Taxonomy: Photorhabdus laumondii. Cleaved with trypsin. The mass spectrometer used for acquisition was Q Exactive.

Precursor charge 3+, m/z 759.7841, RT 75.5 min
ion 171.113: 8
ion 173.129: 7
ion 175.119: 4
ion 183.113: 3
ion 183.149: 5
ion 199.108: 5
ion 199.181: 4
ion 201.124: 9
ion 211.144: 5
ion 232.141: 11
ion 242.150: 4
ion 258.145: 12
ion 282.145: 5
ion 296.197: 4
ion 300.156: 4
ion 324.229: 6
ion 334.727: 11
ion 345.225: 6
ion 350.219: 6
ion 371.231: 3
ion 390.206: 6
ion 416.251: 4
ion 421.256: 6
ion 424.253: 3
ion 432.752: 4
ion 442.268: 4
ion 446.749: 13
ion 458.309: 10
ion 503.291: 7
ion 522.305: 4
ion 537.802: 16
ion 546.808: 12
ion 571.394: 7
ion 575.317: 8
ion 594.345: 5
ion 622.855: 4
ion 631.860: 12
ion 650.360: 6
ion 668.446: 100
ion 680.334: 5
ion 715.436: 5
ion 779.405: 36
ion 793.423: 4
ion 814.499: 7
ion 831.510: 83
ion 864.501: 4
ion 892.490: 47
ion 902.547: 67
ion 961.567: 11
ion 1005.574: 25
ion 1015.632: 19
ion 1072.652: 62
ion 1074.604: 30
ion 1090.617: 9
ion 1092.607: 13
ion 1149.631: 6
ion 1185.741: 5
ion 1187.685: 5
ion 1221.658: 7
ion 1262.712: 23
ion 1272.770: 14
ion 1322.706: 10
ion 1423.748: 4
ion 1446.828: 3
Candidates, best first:
  VLHATQELISLGLAYPILIGR, probability 0.99
Cleavages seen: 18 of 20
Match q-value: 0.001
From protein: NADP-dependent malic enzyme (GPY51_00960, A0A6L9JEY3)
Residues: 455-475
Organism: Photorhabdus laumondii
Precursor neutral mass: 2276.330 Da
Order taken from the database: V1-H3
Ions assigned:
171.113 int. LG
173.129 int. IS-CO
175.119 y1
183.113 int. IS-H2O
183.149 int. PI-CO
201.124 int. IS
211.144 int. PI
232.141 y2
242.150 int. GLA
258.145 int. SLG
324.229 int. PIL
334.727 y6^2
345.225 y3
350.219 b3
371.231 int. ISLG
390.206 b7^2
421.256 b4
446.749 b8^2
458.309 y4
503.291 b9^2
522.305 b5
537.802 b10-H2O^2
546.808 b10^2
571.394 y5
594.345 b11-H2O^2
622.855 b12-H2O^2
631.860 b12^2
650.360 b6
668.446 y6
779.405 b7
814.499 y15^2
831.510 y7
864.501 a8
892.490 b8
902.547 y8
1005.574 b9
1015.632 y9
1072.652 y10
1074.604 b10-H2O
1092.607 b10
1185.741 y11
1187.685 b11-H2O
1262.712 b12
1272.770 y12
1446.828 b14